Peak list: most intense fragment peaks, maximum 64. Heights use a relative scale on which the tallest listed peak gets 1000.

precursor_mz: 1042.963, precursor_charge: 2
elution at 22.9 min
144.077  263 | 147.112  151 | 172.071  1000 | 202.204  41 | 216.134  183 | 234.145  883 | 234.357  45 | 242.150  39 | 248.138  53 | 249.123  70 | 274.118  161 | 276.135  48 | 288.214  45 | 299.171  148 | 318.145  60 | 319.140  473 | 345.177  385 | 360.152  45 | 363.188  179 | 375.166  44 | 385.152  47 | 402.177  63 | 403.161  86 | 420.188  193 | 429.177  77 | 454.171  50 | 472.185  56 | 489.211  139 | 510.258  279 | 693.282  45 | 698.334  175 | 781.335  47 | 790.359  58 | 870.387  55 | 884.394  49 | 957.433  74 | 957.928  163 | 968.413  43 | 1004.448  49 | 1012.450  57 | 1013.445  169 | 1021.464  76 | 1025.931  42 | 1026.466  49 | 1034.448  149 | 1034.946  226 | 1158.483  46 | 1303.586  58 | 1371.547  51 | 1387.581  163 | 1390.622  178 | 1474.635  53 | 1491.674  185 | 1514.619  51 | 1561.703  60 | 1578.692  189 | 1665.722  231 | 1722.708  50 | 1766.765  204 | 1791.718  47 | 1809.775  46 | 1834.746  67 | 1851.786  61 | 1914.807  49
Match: [Carbamyl]-QFTSSTSYNRGDSTFESK
Est. probability: 0.99
Modifications: carbamylation on the N-terminus; Formula: C87H129N25O35; From protein: Fibrinogen alpha chain (FGA, P02671); Residues the ladder does not order: Y8-N9, G11-D12
Fragment ions:
147.11: y1
234.15: y2
363.19: y3
510.26: y4
698.33: y6
870.39: y8
1026.47: y9
1303.59: y11
1390.62: y12
1491.67: y13
1578.69: y14
1665.72: y15
1766.77: y16
957.43: y17^2
172.07: b1
319.14: b2
420.19: b3
1387.58: b12
1474.64: b13
1722.71: b15
1851.79: b16
216.13: y2-H2O
345.18: y3-H2O
1561.70: y14-NH3
781.34: y14-NH3^2
402.18: b3-H2O
403.16: b3-NH3
489.21: b4-H2O
1834.75: b16-NH3
144.08: a1
1034.45: p-NH3^2
249.12: internal FT
957.93: y17^2 iso1
1034.95: p-NH3^2 iso1

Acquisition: The material is from Homo sapiens. Sample conditions: material: lung tissue; clinical group: adjacent non-tumor lung; method: label-free LC-MS/MS, Q Exactive, basic reversed-phase fractionation; fraction: bRPLC fraction 06. The sample was digested using trypsin. Spectra were acquired by HCD fragmentation.